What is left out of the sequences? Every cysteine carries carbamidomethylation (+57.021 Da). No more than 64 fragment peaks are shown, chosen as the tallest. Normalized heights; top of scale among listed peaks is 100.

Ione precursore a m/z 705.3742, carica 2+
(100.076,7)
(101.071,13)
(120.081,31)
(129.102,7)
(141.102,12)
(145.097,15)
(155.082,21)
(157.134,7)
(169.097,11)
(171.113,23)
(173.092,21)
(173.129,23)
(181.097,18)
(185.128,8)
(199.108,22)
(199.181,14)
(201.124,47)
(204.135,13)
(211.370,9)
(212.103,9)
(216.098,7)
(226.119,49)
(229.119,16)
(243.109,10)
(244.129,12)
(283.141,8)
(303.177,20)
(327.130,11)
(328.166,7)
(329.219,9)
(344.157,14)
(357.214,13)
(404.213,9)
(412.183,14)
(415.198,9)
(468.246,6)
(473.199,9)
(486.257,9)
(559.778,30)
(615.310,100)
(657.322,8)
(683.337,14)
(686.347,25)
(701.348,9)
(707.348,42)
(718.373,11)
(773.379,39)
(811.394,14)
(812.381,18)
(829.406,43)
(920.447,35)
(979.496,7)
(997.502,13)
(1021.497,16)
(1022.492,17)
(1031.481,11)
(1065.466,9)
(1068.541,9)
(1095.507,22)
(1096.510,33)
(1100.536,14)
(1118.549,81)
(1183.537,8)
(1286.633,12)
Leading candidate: VELATGRPGTN[Ammonia-loss]AGLA
Chance of being right: 0.35
Interpreted peaks: 185.128 y2-18 | 201.124 a2 | 229.119 b2 | 683.337 y8 | 979.496 y11-18 | 997.502 y11 | 1068.541 y12

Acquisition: Sample source (organism): Synechocystis sp. PCC 6803 substr. GT-I. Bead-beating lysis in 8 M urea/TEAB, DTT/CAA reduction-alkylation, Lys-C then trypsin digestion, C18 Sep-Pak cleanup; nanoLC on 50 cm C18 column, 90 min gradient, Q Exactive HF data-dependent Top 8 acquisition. The sample: strain: PCC 6803 substrain GT-I; material: cells; medium: BG-11; setting: turbidostat photobioreactor, artificial day-night light regime, 7% CO2. Digestion enzyme: trypsin. Data were collected with HCD fragmentation on Q Exactive HF.